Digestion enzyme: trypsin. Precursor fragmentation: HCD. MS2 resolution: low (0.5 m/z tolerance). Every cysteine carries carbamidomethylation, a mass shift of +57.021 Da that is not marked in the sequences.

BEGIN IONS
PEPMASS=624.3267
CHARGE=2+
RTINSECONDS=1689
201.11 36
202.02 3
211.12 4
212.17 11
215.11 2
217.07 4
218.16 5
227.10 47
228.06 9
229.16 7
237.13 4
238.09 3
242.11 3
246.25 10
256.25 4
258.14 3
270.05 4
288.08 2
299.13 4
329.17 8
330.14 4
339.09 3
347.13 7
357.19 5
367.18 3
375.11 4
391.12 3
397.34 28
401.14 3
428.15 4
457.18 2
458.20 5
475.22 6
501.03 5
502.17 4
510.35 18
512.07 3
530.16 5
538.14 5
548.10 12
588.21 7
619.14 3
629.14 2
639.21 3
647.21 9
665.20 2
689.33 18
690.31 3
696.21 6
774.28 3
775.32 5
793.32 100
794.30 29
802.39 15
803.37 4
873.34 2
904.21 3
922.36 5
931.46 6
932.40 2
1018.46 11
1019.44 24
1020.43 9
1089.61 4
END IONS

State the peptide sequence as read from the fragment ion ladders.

With m/z 624.3267 and charge 2+, the precursor has a neutral mass of 1246.639 Da.

Start at 19.018 (water plus a proton) and follow the y series from the C-terminus:
y2 218.16: +199.14 = possibly A + K/Q
y3 347.13: +128.97 = E
y4 475.22: +128.09 = K/Q
y5 588.21: +112.99 = L/I
y6 689.33: +101.12 = T
y7 802.39: +113.06 = L/I
y8 931.46: +129.07 = E
y9 1018.46: +87.00 = S
y10 1089.61: +71.15 = A
Step from the final y ion to the whole peptide (MH+): 158.04 = possibly A + S, or G + T

What the steps support is [gap 158.04]ASELTL(K/Q)E[gap 199.14]; they leave the rest open. L = Leu or Ile.

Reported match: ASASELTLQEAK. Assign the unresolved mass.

The gap of 158.04 is AS, calculated 158.069.
The gap of 199.14 is AK, calculated 199.132.
The whole peptide comes to 1246.640 Da, against 1246.639 measured.

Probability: 0.99
Fragment annotation:
y2-17: 201.11
b3-18: 212.17
y2: 218.16
b4-18: 299.13
y3-18: 329.17
y3: 347.13
b5-18: 428.15
y4-17: 458.20
y4: 475.22
y5: 588.21
y6: 689.33
y6+i: 690.31
y7: 802.39
y7+i: 803.37
y8: 931.46
y8+i: 932.40
y9: 1018.46
y10: 1089.61